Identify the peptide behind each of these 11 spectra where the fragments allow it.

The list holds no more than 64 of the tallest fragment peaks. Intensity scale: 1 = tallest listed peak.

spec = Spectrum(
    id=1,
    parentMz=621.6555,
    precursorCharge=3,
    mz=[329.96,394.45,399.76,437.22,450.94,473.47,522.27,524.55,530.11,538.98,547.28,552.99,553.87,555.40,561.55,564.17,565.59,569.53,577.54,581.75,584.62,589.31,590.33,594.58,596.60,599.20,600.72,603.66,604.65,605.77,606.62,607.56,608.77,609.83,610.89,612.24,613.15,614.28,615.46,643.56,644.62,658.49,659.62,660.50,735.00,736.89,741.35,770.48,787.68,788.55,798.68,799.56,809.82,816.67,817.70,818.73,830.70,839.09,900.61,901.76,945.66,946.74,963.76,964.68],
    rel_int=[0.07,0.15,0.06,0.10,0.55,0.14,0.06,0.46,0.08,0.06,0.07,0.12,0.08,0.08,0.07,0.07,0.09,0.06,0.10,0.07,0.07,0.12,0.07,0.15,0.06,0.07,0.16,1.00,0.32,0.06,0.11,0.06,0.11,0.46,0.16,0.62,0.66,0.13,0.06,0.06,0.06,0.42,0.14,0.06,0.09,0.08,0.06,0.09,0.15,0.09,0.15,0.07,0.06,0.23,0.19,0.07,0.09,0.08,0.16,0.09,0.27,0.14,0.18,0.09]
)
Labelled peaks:
561.55,y5
658.49,y6 +P
329.96,y6 2+
816.67,y8 +GT
963.76,y9 +F
538.98,y10 2+ +I
787.68,b7
394.45,b7 2+
900.61,b8 +I
450.94,b8 2+
524.55,b9 2+ +F
552.99,b10 2+ +G
603.66,b11 2+ +T
594.58,b11-H2O 2+
659.62,y6 13C
788.55,b7 13C
901.76,b8 13C
964.68,y9 13C
Sequence: GHIHDQVIFGTPGSLER
P(correct): 90%
Backbone bonds with an ion: 6 of 16

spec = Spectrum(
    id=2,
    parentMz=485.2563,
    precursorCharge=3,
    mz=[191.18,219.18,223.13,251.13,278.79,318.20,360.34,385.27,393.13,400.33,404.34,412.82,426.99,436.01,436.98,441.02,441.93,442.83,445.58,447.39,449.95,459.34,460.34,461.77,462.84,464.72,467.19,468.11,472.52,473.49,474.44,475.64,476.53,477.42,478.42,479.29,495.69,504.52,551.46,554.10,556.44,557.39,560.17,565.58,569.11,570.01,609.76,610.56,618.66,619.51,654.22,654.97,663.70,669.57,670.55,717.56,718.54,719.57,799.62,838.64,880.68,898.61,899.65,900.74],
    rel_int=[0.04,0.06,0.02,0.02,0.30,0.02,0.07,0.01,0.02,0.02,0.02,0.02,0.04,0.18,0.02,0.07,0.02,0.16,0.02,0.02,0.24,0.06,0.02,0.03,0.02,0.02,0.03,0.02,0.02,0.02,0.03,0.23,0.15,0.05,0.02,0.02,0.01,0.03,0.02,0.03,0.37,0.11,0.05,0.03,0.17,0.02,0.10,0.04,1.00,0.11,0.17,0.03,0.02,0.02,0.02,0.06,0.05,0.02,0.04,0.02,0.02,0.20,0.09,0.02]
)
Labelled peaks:
360.34,y3 +ANR
459.34,y4 +V
556.44,y5 +P
278.79,y5 2+
504.52,y9 2+
569.11,y10 2+ +E
618.66,y11 2+ +V
654.22,y12 2+ +A
219.18,b2 +FA
318.20,b3 +V
898.61,b8
449.95,b8 2+
191.18,a2
460.34,y4 13C
557.39,y5 13C
899.65,b8 13C
Sequence: FAVENHSLPVANR
P(correct): 99%
Backbone bonds with an ion: 7 of 12

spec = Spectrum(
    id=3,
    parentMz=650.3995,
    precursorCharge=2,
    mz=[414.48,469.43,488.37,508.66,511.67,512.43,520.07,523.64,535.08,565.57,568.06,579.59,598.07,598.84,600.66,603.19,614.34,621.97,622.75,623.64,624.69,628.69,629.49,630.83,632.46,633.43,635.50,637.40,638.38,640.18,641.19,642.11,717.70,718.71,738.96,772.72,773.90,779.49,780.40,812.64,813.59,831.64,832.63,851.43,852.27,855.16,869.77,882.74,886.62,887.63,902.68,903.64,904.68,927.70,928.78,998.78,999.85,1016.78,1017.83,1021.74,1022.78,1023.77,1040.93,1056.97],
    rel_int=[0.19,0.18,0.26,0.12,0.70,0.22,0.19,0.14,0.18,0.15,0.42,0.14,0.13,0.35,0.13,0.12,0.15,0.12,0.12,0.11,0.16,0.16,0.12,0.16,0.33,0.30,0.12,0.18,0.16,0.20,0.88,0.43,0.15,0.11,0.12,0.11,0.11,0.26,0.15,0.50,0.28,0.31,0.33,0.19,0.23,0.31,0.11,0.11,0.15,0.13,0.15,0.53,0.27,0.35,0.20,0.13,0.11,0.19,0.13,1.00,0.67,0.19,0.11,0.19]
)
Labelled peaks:
832.63,y8
903.64,y9 +A
1016.78,y10 +L
641.19,parent-H2O 2+
904.68,y9 13C
1017.83,y10 13C
Sequence: IGLLADSSLAVLK
P(correct): 98%
Backbone bonds with an ion: 3 of 12; Organism: Selaginella moellendorffii

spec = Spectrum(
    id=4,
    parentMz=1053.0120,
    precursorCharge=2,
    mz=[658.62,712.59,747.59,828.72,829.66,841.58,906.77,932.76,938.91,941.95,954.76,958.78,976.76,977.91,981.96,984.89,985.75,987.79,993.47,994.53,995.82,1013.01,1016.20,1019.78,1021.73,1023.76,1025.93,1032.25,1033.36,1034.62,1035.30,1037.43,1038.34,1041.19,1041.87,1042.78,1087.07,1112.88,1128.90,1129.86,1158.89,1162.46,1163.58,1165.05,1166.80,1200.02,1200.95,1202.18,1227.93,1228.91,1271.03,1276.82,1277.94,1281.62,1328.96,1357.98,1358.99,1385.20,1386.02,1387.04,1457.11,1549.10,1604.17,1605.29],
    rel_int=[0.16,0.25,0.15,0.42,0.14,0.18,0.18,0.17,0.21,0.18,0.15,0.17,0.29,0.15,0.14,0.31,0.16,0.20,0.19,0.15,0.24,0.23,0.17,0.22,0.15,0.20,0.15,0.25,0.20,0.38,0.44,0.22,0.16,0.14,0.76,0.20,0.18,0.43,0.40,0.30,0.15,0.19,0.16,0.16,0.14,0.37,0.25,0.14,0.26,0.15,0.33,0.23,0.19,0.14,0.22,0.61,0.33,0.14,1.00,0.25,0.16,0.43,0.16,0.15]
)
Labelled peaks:
712.59,y6
841.58,y7 +E
954.76,y8 +L
1041.87,y9 +S
1112.88,y10 +A
1227.93,y11 +D
1328.96,y12 +T
1386.02,y13 +G
1549.10,y14 +Y
995.82,y18 2+
1023.76,y9-H2O
976.76,b9-NH3
977.91,b9-NH3 13C
1042.78,y9 13C
1228.91,y11 13C
1387.04,y13 13C
Sequence: DLSQLYGTDASLESIEAHR
P(correct): 99%
Backbone bonds with an ion: 10 of 18

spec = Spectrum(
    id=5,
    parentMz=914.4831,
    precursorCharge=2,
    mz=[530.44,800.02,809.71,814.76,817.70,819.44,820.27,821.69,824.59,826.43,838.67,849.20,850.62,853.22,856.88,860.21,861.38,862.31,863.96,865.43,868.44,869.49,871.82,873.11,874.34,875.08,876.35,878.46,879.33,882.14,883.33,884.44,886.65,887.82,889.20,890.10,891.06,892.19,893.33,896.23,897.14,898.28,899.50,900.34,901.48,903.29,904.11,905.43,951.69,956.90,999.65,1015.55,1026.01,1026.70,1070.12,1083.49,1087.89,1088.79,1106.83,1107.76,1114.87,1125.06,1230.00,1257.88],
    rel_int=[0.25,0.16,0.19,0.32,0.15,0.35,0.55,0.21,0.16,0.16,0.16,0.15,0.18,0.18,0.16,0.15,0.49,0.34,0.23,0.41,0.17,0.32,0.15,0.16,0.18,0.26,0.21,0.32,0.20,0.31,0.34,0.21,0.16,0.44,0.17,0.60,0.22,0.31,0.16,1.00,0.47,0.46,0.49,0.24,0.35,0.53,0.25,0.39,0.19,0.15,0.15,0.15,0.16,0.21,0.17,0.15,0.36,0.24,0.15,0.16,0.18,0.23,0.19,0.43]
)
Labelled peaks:
530.44,y5
1087.89,y10
1257.88,y12 +AV
838.67,b8-NH3
905.43,parent-H2O 2+
1088.79,y10 13C
Sequence: NTEIIAVNQDSLGIQGR
P(correct): 60%
Next best: something else 40%

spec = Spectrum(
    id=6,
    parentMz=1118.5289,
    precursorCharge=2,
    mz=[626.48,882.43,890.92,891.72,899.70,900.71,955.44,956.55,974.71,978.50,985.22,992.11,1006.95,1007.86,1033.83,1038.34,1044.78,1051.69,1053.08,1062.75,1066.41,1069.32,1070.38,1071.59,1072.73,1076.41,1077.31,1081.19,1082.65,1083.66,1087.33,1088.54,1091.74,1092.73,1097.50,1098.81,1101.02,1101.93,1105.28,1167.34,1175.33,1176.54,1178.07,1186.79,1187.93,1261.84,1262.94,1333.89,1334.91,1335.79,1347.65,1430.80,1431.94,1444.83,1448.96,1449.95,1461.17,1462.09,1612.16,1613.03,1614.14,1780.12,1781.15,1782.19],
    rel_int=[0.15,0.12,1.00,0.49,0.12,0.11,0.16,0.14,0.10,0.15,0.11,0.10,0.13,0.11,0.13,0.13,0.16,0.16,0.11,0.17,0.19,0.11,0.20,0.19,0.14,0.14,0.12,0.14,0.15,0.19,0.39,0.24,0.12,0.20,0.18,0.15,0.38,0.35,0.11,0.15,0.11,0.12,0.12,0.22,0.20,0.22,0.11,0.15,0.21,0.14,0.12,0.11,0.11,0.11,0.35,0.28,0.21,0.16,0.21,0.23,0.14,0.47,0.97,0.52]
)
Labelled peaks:
626.48,y6
899.70,y8 +SW
1186.79,y11 +GTE
1333.89,y12 +F
1448.96,y13 +D
1612.16,y14 +Y
1780.12,y16 +PA
1430.80,y13-H2O
1187.93,y11 13C
1431.94,y13-H2O 13C
1449.95,y13 13C
1613.03,y14 13C
Sequence: LTLEPAYDFGTESWSFSASK
P(correct): 90%
Backbone bonds with an ion: 7 of 19

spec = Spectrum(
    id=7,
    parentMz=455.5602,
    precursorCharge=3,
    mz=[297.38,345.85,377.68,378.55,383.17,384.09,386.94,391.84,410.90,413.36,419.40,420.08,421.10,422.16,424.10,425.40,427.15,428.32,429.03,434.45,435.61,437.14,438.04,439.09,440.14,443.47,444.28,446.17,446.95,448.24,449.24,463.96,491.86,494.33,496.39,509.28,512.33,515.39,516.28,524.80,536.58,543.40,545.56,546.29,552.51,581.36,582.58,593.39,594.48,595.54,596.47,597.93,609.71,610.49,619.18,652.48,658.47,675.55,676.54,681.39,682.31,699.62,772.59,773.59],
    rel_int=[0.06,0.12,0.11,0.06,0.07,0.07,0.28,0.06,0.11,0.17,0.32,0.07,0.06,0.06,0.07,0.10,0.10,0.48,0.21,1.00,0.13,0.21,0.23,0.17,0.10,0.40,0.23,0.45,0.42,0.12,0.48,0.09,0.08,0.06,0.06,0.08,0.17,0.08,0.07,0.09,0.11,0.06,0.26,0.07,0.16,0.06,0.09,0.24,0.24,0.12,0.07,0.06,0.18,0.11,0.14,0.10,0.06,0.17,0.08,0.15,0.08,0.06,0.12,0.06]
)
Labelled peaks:
383.17,y3 +VHK
512.33,y4 +E
675.55,y5 +Y
772.59,y6 +P
386.94,y6 2+
463.96,y8 2+ +PG
545.56,y9 2+ +Y
593.39,b5
297.38,b5 2+
345.85,b6 2+ +P
491.86,b8 2+ +YE
494.33,y4-H2O
609.71,y10 2+ or b10 2+
676.54,y5 13C
773.59,y6 13C
Sequence: M(ox)KYPGPYEVHK
P(correct): 99%
Backbone bonds with an ion: 6 of 10

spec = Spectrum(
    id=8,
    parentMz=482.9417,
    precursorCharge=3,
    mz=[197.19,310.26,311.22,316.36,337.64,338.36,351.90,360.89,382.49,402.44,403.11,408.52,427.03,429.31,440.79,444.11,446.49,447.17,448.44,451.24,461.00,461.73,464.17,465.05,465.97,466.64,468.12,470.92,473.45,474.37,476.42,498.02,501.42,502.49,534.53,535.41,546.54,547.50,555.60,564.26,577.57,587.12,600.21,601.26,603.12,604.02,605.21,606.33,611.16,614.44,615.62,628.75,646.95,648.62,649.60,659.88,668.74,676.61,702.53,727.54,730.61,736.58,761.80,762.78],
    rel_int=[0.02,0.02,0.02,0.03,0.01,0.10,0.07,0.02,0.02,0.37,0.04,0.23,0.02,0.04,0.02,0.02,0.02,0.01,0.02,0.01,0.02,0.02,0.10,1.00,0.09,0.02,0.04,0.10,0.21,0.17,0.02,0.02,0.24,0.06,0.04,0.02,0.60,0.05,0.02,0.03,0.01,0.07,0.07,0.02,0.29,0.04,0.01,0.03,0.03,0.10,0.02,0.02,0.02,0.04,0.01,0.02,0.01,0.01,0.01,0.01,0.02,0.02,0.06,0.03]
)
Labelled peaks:
338.36,y2 +YR
351.90,y6 2+
408.52,y7 2+ +L
465.05,y8 2+ +L
546.54,y9 2+ +Y
603.12,y10 2+ +L
402.44,y10 3+
501.42,b4-H2O
614.44,b5-H2O or y5-NH3
502.49,b4-H2O 13C
Sequence: EILYLLAVGHYR
P(correct): 99%
Backbone bonds with an ion: 6 of 11

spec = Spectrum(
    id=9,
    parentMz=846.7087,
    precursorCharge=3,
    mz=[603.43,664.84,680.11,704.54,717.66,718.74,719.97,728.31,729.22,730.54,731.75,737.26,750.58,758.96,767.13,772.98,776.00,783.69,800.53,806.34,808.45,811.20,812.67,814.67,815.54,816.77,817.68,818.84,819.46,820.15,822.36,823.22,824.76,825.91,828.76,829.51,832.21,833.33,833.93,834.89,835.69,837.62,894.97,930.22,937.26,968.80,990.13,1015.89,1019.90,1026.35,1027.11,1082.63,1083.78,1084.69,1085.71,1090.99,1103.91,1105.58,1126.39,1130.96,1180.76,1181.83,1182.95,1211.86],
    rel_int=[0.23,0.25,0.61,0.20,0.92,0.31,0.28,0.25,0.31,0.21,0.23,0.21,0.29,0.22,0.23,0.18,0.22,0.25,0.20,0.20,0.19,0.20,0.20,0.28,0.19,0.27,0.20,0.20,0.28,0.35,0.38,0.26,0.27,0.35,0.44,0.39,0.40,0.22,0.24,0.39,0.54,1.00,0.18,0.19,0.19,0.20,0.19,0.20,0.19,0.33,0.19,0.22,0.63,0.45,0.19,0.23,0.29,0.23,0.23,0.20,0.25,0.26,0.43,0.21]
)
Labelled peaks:
603.43,y5
750.58,y6 +F
1083.78,y9 +GM(ox)E
680.11,y11 2+ +FQ
737.26,y12 2+ +N
717.66,b6
1180.76,b10
894.97,b15 2+
968.80,b16 2+ +F
1026.35,b17 2+ +D
1126.39,b19 2+ +EA
1182.95,b20 2+ +I
718.74,b6 13C
1084.69,y9 13C
Sequence: VM(ox)HAYVDSFNFQGM(ox)EFDEAIR
P(correct): 99%
Backbone bonds with an ion: 9 of 20

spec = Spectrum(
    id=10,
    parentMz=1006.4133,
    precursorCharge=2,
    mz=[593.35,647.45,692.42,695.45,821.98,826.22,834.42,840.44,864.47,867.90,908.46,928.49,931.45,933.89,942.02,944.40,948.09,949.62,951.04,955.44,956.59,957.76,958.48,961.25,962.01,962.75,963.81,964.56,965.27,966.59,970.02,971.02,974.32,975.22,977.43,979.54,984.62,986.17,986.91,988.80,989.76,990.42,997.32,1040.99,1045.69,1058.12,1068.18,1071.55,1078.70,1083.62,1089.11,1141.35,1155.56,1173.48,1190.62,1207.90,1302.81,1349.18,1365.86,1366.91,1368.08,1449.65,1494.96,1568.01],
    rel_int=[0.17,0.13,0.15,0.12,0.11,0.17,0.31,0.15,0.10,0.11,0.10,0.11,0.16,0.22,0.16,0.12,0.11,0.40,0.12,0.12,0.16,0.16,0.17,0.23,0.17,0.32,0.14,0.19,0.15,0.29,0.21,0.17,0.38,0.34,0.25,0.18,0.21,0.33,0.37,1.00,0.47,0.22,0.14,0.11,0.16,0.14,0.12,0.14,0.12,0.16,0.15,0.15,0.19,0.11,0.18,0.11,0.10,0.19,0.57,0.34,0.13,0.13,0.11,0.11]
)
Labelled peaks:
593.35,y5
692.42,y6 +V
949.62,y8 +QE
1078.70,y9 +E
1365.86,y12 +GTE
1494.96,y13 +E
647.45,b6
1190.62,y10-NH3
1045.69,b10-H2O
1366.91,y12 13C
Sequence: DETTAEGTEEQEVDDTSR
P(correct): 90%
Backbone bonds with an ion: 6 of 17

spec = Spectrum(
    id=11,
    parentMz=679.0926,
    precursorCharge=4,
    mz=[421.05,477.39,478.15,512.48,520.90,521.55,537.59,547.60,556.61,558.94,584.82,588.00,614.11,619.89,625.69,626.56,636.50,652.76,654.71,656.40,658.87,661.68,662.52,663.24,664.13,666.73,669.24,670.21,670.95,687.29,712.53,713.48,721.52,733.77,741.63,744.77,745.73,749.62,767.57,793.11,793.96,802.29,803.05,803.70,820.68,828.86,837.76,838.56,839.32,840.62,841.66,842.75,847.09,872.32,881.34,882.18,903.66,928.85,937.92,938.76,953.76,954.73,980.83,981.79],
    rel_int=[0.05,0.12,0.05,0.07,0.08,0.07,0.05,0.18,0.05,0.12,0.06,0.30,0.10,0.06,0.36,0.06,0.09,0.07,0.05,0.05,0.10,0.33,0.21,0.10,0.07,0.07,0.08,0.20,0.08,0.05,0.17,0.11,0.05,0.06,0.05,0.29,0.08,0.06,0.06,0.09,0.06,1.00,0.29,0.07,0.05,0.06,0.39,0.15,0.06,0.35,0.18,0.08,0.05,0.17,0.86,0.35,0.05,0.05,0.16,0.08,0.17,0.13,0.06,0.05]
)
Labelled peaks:
744.77,y14 2+
802.29,y15 2+ +D
837.76,y16 2+ +A
558.94,y16 3+
881.34,y17 2+ +S
588.00,y17 3+
937.92,y18 2+ +I
625.69,y18 3+
840.62,b8
477.39,b9 2+ +I
614.11,b12 2+ +SAD
793.11,y15-H2O 2+
841.66,b8 13C
Sequence: TGEEKPVVISADDGM(ox)RPNANVADLAK
P(correct): 90%
Backbone bonds with an ion: 5 of 25

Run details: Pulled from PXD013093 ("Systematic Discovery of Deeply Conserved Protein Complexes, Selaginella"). Sample from Selaginella moellendorffii. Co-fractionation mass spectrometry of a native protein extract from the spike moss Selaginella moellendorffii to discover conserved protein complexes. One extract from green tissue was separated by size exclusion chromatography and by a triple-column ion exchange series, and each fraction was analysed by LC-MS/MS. Digestion of the proteins employed trypsin. Acquisition was done on Orbitrap Fusion Lumos. Low-resolution MS/MS; allow 0.5 m/z on fragment masses.